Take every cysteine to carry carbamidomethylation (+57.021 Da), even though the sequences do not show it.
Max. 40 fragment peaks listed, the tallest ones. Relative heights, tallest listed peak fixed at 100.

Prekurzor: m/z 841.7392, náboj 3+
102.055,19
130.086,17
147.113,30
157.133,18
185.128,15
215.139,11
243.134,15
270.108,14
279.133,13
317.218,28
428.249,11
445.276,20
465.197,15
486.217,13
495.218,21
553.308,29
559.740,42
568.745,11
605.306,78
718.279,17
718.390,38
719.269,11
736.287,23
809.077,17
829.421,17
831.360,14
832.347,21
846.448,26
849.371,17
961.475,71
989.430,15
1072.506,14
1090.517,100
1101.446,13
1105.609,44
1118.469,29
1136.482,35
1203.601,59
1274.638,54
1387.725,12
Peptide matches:
#1 W[Trp->Kynurenin]NTDNTLGTEIAIEDQICQGLK (prob. 80%)
Explained peaks:
m/z 102.055: imm(E)
m/z 130.086: y(1)-17
m/z 147.113: y(1)
m/z 157.133: int(IA-28)
m/z 185.128: int(IA)
m/z 215.139: int(TL)
m/z 243.134: int(EI)
m/z 317.218: y(3)
m/z 428.249: y(4)-17
m/z 445.276: y(4)
m/z 486.217: int(IEDQ)
m/z 605.306: y(5)
m/z 718.279: b(6)-18
m/z 718.390: y(6)
m/z 736.287: b(6)
m/z 829.421: y(7)-17
m/z 831.360: b(7)-18
m/z 832.347: b(7)-17
m/z 846.448: y(7)
m/z 849.371: b(7)
m/z 961.475: y(8)
m/z 989.430: b(9)-18
m/z 1072.506: y(9)-18
m/z 1090.517: y(9)
m/z 1118.469: b(10)-18
m/z 1136.482: b(10)
m/z 1203.601: y(10)
m/z 1274.638: y(11)
m/z 1387.725: y(12)

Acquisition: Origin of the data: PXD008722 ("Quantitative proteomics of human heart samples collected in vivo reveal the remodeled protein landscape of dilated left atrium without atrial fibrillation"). Taxonomy: Homo sapiens. The sample: material: right atrium biopsy; clinical group: mitral valve regurgitation; fraction: 1. Proteins were cut into peptides with trypsin. Instrument: Q Exactive; fragmentation: HCD.